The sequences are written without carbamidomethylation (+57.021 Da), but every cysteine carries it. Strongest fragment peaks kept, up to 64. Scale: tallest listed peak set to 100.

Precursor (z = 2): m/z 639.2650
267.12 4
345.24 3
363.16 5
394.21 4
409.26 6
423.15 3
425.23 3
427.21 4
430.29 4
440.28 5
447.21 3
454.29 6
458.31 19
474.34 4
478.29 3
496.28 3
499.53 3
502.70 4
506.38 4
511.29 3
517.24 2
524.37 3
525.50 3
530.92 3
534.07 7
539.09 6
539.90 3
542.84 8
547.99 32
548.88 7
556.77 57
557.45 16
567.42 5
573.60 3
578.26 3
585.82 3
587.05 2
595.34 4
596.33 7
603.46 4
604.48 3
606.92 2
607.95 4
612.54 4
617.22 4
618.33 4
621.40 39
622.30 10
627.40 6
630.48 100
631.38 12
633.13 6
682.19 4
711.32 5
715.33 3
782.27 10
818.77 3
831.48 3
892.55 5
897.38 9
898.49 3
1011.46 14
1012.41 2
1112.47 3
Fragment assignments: y2 +TF (267.12); y4 +N(+0.98)N (496.28); b5 (596.33); b6 +D (711.32); b7 +A (782.27); b8 +N(+0.98) (897.38); b9 +N (1011.46); b10 +T (1112.47); b10(2+) (556.77); y3-H2O (363.16); y4-H2O (478.29); b5-H2O (578.26); b10-H2O(2+) (547.99); prec-H2O(2+) (630.48); b8+i (898.49); b9+i (1012.41)
Suggested sequence: AQHCVDAN(+0.98)NTF (0.95)
PTMs: deamidation on N8 | Chemical formula: C52H76N16O20S | Calculated monoisotopic mass: 1276.5143 Da | Error: +0.9 ppm | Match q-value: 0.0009 | From protein: Low-density lipoprotein receptor-related protein 2 (LRP2, P98164) | Position in protein: 3308-3318 | Species: Homo sapiens | Residues the ladder does not order: A1-V5

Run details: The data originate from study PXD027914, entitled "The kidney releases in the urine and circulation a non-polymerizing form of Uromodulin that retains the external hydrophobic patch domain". Source organism: Homo sapiens. Recorded for this sample: method: Orbitrap Fusion Lumos, chymotrypsin digest, CID. Protease: chymotrypsin. Note that fragmentation was by CID. Fragment masses are of low resolution, good to about 0.5 m/z.